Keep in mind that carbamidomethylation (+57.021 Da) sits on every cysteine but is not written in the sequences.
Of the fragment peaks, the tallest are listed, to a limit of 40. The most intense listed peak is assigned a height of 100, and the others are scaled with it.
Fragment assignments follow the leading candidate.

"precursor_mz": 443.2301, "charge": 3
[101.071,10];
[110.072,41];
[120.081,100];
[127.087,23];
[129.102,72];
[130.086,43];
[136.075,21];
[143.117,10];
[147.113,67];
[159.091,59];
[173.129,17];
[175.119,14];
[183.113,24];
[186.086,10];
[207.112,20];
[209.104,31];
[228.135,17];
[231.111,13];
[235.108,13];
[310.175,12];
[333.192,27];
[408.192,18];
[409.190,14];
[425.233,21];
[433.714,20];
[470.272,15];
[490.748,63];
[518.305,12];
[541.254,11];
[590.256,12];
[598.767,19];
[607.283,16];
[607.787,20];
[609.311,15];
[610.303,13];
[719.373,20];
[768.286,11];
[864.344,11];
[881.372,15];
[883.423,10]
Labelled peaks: [(147.113, "y1 +K"), (883.423, "y9"), (490.748, "y10²⁺ +P"), (235.108, "b2 +FS"), (129.102, "y1-H2O"), (130.086, "y1-NH3"), (433.714, "y9-NH3²⁺"), (207.112, "a2"), (101.071, "imm Q"), (110.072, "imm H"), (120.081, "imm F")]
Putative peptide: FSLPGGQHATQGK
Reliability: 90%
Modified residues: none | Theoretical neutral mass: 1326.6680 Da | Intensity explained: 47% | Backbone bonds with an ion: 4 of 12 | Species: Mus musculus | Neutral mass: 1326.668 Da

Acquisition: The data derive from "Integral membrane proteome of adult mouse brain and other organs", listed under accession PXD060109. The sample is from Mus musculus. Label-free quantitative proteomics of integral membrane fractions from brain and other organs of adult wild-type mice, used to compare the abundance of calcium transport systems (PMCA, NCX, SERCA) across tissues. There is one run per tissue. Experimental condition: genotype: wild type; material: lung; extract: integral membrane fraction (carbonate-extracted); time: adult. Digestion enzyme: trypsin.